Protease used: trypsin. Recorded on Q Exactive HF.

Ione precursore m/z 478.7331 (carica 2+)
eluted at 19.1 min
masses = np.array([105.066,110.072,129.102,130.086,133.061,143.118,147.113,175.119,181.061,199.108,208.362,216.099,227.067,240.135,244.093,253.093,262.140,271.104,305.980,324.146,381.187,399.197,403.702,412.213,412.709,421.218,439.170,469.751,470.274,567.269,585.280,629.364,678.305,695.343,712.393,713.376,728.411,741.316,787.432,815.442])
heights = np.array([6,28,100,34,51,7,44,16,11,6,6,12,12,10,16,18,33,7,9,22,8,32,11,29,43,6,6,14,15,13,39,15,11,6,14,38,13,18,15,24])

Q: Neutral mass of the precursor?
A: 955.452 Da = 2 × (m/z − 1.00728).

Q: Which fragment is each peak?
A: y1 (147.113), y2 (262.140), y3 (399.197), y4 (585.280), y5 (713.376), y6 2+ (421.218), b2 (244.093), y1-H2O (129.102), y1-NH3 (130.086), y3-H2O (381.187), y4-H2O (567.269), y6-H2O 2+ (412.213), y6-NH3 2+ (412.709), b2-NH3 (227.067), b5-NH3 (678.305), a2 (216.099), internal HD (253.093), internal WH (324.146), internal WHD (439.170), immonium H (110.072)

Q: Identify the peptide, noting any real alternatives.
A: DQKWHDK
Probability: 99%
Competing matches: none close